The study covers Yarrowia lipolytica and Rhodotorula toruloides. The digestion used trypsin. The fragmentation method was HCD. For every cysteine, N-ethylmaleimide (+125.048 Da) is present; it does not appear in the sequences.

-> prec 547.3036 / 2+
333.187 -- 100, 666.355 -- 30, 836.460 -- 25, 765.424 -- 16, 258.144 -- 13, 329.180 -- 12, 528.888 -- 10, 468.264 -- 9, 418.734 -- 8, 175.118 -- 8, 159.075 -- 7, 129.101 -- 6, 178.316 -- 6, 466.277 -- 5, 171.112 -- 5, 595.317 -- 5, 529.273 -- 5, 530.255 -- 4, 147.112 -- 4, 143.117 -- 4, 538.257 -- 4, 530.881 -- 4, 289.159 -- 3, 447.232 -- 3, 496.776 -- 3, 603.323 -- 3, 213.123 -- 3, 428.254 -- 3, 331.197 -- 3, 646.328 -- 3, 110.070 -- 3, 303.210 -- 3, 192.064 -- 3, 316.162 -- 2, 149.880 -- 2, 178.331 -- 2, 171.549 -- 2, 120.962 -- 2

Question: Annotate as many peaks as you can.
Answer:
m/z 147.112: y(1)
m/z 303.210: y(2)
m/z 466.277: y(3)
m/z 595.317: y(4)
m/z 666.355: y(5)
m/z 765.424: y(6)
m/z 836.460: y(7)
m/z 418.734: y(7)^2
m/z 468.264: y(8)^2
m/z 496.776: y(9)^2
m/z 159.075: b(2)
m/z 258.144: b(3)
m/z 329.180: b(4)
m/z 428.254: b(5)
m/z 129.101: y(1)-H2O
m/z 143.117: int(VA-CO)
m/z 171.112: int(VA)

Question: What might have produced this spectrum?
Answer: TGVAVAEYRK - 0.99

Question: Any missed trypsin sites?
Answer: 1, C-terminal to R9.

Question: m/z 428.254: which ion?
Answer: The ion observed at m/z 428.254 is b(5). It represents the first 5 residues (TGVAV), charge 1+.